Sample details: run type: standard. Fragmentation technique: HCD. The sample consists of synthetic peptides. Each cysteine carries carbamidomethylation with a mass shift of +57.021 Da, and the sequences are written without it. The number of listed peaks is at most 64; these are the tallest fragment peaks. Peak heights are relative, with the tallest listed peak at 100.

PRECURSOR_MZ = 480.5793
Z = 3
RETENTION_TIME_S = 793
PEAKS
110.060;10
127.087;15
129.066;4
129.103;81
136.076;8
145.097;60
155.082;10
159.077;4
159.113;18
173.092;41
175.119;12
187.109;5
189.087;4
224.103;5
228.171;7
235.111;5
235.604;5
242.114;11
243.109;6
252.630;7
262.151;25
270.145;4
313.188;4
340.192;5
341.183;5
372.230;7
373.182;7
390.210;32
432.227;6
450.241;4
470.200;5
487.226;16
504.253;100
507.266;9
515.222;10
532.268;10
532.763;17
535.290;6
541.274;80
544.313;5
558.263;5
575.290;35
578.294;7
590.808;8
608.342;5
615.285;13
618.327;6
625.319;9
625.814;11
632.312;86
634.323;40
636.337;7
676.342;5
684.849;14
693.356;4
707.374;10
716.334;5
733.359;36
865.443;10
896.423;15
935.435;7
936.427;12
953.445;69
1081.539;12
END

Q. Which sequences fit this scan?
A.
  ATSVKGYTGANQSR [0.99]

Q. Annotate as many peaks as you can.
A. internal GA at 129.07 | imm Y at 136.08 | a2 at 145.10 | b2-H2O at 155.08 | internal TG at 159.08 | internal SV-CO at 159.11 | b2 at 173.09 | y1 at 175.12 | internal SV at 187.11 | internal TS at 189.09 | internal VK at 228.17 | b3-H2O at 242.11 | internal NQ at 243.11 | y4++ at 252.63 | y2 at 262.15 | b4-H2O at 341.18 | y3-NH3 at 373.18 | y3 at 390.21 | y4-NH3 at 487.23 | y4 at 504.25 | y10-H2O++ at 532.27 | y10-NH3++ at 532.76 | y10++ at 541.27 | b6 at 544.31 | y5-NH3 at 558.26 | y5 at 575.29 | y11++ at 590.81 | y6-NH3 at 615.29 | y12-H2O++ at 625.32 | y12-NH3++ at 625.81 | y6 at 632.31 | y12++ at 634.32 | y13++ at 684.85 | b7 at 707.37 | y7-NH3 at 716.33 | y7 at 733.36 | b9 at 865.44 | y8 at 896.42 | y9-H2O at 935.44 | y9-NH3 at 936.43 | y9 at 953.45 | y10 at 1081.54

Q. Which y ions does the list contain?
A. y1, y2, y3, y4, y5, y6, y7, y8, y9, y10, y11, y12 and y13.

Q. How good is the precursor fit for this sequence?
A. Expected m/z 480.5794; deviation -0.3 ppm.

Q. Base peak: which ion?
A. The peak at m/z 504.253 is assigned to y4, which represents the last 4 residues (NQSR), charge 1+.